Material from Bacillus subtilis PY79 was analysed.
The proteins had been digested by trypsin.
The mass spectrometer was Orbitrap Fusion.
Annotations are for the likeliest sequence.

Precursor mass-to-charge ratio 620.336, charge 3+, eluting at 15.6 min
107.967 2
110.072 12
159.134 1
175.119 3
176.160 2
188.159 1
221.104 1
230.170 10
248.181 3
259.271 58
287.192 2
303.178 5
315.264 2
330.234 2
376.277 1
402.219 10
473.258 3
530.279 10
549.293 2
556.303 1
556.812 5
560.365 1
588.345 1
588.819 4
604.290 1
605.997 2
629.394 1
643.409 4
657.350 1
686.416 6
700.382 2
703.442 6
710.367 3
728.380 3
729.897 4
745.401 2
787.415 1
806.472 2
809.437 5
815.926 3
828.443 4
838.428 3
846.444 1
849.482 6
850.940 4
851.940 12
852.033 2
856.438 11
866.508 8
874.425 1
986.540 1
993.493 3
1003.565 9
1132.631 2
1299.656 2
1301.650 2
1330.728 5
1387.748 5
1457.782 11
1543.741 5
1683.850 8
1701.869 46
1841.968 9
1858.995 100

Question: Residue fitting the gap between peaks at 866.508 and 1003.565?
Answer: Observed 137.057, residue mass 137.059, matched to histidine (H).

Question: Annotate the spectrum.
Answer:
- Imm-H, 110.072
- y(1), 175.119
- whole tag, 230.170
- b(1), 287.192
- b(2), 402.219
- b(3), 473.258
- b(4), 530.279
- y(4)-NH3, 629.394
- y(5)-NH3, 686.416
- a(6), 700.382
- y(5), 703.442
- b(6)-H2O, 710.367
- b(6), 728.380
- a(7), 828.443
- b(7)-H2O, 838.428
- y(6)-NH3, 849.482
- b(7), 856.438
- y(6), 866.508
- y(7)-NH3, 986.540
- b(8), 993.493
- y(7), 1003.565
- y(12), 1457.782
- p, 1858.995

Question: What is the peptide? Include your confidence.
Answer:
1. [+229.1629]-GDAGPTQHYGGGK[+229.1629]R (99%)

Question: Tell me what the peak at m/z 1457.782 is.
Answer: The m/z 1457.782 peak is y(12), meaning the last 12 residues (AGPTQHYGGGKR), charge 1+.

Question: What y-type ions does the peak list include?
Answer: y1, y5, y6, y7 and y12.

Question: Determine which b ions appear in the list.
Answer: b1, b2, b3, b4, b6, b7 and b8.

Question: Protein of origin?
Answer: Uncharacterized protein YuzL (yuzL, C0H3R0), residues 20 to 33.